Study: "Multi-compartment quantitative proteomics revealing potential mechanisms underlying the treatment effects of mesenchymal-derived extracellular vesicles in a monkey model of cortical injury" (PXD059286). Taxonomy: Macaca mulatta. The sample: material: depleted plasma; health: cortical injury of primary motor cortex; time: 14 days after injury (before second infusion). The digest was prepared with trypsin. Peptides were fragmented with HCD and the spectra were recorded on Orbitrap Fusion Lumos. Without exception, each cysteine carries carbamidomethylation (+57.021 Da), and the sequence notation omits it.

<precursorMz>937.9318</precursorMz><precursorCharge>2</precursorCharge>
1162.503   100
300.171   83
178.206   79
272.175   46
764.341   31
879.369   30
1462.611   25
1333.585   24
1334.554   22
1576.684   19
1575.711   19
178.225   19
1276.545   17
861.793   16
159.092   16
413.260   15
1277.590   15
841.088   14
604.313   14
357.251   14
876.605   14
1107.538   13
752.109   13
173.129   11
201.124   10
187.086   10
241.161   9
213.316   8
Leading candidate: LWLEGNPWDCSCPLK 99%
Mods: only the fixed ones
Calculated monoisotopic mass: 1873.8491 Da
Precursor mass error: -0.0 ppm
Intensity explained: 61%
Cleavages seen: 9 of 14
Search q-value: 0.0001
Precursor neutral mass: 1873.849 Da
Order not fixed by the main ion series: L1-W2, P7-W8, S11-C12, P13-K15
Peak identities:
1162.503   100 y9+
300.171   83 b2+
178.206   79 unknown
272.175   46 a2+
764.341   31 y6+
879.369   30 y7+
1462.611   25 y12+
1333.585   24 y11+
1334.554   22 unknown
1576.684   19 unknown
1575.711   19 y13+
178.225   19 unknown
1276.545   17 y10+
861.793   16 unknown
159.092   16 imm. W
413.260   15 b3+
1277.590   15 unknown
841.088   14 unknown
604.313   14 y5+
357.251   14 y3+
876.605   14 unknown
1107.538   13 unknown
752.109   13 unknown
173.129   11 unknown
201.124   10 unknown
187.086   10 unknown
241.161   9 unknown
213.316   8 unknown